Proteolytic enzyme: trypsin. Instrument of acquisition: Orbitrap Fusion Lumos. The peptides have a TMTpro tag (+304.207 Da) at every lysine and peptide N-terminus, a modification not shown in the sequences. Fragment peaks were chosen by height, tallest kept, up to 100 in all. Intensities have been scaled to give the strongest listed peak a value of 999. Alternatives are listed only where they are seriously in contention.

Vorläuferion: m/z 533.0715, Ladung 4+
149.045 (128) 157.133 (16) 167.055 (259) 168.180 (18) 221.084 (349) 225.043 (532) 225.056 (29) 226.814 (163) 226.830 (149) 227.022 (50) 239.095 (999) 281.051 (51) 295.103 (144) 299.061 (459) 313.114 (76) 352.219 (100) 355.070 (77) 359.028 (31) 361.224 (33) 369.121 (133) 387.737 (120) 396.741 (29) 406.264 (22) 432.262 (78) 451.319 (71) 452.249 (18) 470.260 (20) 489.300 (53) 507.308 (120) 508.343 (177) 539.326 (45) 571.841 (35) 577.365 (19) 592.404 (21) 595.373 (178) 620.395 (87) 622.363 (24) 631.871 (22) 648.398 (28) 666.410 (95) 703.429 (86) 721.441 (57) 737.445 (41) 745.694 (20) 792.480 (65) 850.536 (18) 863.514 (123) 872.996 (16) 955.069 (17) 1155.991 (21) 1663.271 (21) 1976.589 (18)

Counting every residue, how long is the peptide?
It contains 16 residues.

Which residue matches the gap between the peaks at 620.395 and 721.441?
The residue mass of threonine (T) is 101.048, which matches the gap of 101.046.

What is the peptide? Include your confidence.
TTLTAAITTTLAASGK
Confidence in the match: 0.99

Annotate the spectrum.
| m/z | ion |
|---|---|
| 451.32 | y1 |
| 508.34 | y2 |
| 595.37 | y3 |
| 666.41 | y4 |
| 737.45 | y5 |
| 850.54 | y6 |
| 406.26 | b1 |
| 507.31 | b2 |
| 620.40 | b3 |
| 721.44 | b4 |
| 792.48 | b5 |
| 863.51 | b6 |
| 577.37 | y3-H2O |
| 648.40 | y4-H2O |
| 489.30 | b2-H2O |
| 703.43 | b4-H2O |
| 592.40 | a3 |

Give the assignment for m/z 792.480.
The ion observed at m/z 792.480 is b5. It represents the first 5 residues (TTLTA), charge 1+.

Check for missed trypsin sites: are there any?
There are none.

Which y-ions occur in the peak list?
y1, y2, y3, y4, y5 and y6.